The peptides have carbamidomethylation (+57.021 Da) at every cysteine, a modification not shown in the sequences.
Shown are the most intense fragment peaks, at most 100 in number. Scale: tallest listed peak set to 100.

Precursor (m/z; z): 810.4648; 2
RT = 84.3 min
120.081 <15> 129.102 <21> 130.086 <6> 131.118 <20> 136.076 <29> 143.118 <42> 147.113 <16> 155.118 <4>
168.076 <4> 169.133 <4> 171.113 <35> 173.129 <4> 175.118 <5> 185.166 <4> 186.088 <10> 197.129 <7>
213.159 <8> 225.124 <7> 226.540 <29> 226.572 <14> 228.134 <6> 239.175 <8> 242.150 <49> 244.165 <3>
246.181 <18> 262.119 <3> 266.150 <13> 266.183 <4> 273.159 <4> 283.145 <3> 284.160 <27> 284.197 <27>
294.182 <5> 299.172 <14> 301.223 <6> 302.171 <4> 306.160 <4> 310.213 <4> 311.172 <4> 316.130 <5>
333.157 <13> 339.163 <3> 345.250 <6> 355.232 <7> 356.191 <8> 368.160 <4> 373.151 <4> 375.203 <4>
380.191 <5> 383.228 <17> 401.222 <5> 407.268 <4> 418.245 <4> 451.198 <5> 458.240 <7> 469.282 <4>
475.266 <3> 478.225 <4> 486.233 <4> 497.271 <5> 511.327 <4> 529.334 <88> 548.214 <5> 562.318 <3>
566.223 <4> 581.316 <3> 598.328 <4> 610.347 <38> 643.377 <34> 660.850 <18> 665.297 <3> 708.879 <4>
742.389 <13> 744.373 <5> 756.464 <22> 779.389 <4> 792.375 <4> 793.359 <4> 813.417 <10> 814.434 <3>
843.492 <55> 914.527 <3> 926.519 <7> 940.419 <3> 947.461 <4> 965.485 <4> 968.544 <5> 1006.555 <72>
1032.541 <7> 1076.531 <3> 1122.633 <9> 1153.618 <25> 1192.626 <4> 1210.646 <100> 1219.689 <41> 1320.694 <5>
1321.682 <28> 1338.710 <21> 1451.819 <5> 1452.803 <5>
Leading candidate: LSTVPPVIAPLPEMR
Match confidence: 85%
Competing matches: none in contention
PTMs: none | Theoretical neutral mass: 1618.9116 Da | Precursor mass error: +2.1 ppm | Intensity explained: 14% | Cleavages seen: 8 of 14 | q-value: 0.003 | Protein: Cobalamin binding protein (Ferpe_1994, H9UEU9) | Location: 259-273 | Species: Fervidobacterium pennivorans | Cleavage: one end was not made by the enzyme
Fragment matches: [(173.13, "a2"), (175.12, "y1"), (284.16, "b3-H2O"), (302.17, "b3"), (306.16, "y2"), (383.23, "b4-H2O"), (610.35, "y11 2+"), (742.39, "y6"), (813.42, "y7"), (926.52, "y8"), (1122.63, "y10"), (1219.69, "y11")]

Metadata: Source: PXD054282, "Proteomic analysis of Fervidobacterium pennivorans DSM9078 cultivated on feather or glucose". The sample is from Fervidobacterium pennivorans DSM 9078. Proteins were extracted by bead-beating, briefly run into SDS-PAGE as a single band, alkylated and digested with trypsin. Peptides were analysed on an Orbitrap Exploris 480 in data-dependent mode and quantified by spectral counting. The sample: strain: DSM 9078; genome: CP003260. Cleaved with trypsin. These spectra were measured on Orbitrap Exploris 480.